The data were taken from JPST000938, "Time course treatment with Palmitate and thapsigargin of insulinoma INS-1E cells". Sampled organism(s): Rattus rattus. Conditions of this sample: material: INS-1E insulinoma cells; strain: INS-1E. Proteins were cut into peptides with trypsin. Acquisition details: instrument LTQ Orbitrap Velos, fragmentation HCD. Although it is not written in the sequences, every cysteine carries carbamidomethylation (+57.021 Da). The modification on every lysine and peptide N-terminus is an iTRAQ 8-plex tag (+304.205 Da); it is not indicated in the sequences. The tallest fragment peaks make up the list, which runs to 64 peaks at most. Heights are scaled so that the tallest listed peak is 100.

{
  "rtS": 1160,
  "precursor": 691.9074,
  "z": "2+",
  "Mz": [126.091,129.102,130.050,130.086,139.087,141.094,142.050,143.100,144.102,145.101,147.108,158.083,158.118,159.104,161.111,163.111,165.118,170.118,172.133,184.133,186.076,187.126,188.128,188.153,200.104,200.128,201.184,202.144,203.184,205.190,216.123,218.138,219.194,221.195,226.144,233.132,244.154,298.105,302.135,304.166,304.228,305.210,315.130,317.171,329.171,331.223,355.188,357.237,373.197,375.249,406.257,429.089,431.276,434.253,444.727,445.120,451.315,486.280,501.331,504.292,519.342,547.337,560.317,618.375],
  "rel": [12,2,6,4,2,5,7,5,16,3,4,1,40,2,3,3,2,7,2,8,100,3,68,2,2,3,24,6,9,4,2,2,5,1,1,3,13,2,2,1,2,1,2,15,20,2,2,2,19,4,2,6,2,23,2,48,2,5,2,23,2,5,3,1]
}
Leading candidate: ELAQDAK
How sure: 90%
Cleavages seen: 4 of 6
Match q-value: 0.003
Order not shown by the fragments: Q4-A6
Annotation: b1 = 434.253, b2 = 547.337, a1 = 406.257, a2 = 519.342, y1 = 451.315, b3 = 618.375, tag ion = 305.210